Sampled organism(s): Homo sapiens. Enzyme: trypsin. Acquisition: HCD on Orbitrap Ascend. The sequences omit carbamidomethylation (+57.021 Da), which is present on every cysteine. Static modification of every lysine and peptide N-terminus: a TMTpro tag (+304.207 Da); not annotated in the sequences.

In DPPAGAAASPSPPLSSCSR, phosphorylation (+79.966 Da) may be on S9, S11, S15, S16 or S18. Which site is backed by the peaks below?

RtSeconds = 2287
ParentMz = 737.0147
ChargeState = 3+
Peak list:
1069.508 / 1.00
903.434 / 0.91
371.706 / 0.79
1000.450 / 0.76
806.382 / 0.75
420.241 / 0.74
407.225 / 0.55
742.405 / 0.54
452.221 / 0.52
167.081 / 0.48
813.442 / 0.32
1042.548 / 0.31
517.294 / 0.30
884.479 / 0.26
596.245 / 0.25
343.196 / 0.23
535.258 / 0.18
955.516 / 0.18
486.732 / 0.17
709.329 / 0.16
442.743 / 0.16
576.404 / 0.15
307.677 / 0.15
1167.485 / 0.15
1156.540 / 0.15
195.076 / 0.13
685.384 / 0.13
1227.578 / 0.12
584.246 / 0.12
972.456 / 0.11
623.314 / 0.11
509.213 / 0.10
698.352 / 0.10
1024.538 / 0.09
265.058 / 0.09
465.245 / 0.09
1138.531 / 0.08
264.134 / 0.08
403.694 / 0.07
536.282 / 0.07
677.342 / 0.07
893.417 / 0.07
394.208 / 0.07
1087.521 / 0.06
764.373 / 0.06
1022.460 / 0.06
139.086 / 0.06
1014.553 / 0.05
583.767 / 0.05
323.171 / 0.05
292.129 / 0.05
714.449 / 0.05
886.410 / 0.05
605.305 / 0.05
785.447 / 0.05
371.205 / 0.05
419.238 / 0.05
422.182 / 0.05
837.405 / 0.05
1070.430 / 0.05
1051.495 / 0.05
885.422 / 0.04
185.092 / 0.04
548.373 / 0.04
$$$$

ion(s): y10^2+ at 584.246, b9 at 1042.548 and y10 at 1167.485 | fits: S11 | does not fit: S9. The ions y8^2+ at 452.221, y7 at 806.382 and y8 at 903.434 fit S11 and not S15. Agreement with y8^2+ at 452.221, y7 at 806.382 and y8 at 903.434 is found for S11 but not for S16. The residue carrying it is S11: DPPAGAAASPS(+79.97)PPLSSCSR.

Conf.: near certain
Peak identities:
167.081  internal SP-H2O
185.092  internal SP
265.058  internal PS(+79.97)
323.171  internal PPAG
394.208  internal PPAGA
403.694  y7^2+
420.241  b1
422.182  y3
452.221  y8^2+
465.245  internal PPAGAA
486.732  y9-H3PO4^2+
509.213  y4
517.294  b2
535.258  y10-H3PO4^2+
584.246  y10^2+
596.245  y5
685.384  b4
709.329  y6
742.405  b5
785.447  a6
806.382  y7
813.442  b6
884.479  b7
885.422  y8-H2O
886.410  y8-NH3
903.434  y8
955.516  b8
972.456  y9-H3PO4
1014.553  a9
1024.538  b9-H2O
1042.548  b9
1069.508  y10-H3PO4
1070.430  y9
1156.540  y11-H3PO4
1167.485  y10
1227.578  y12-H3PO4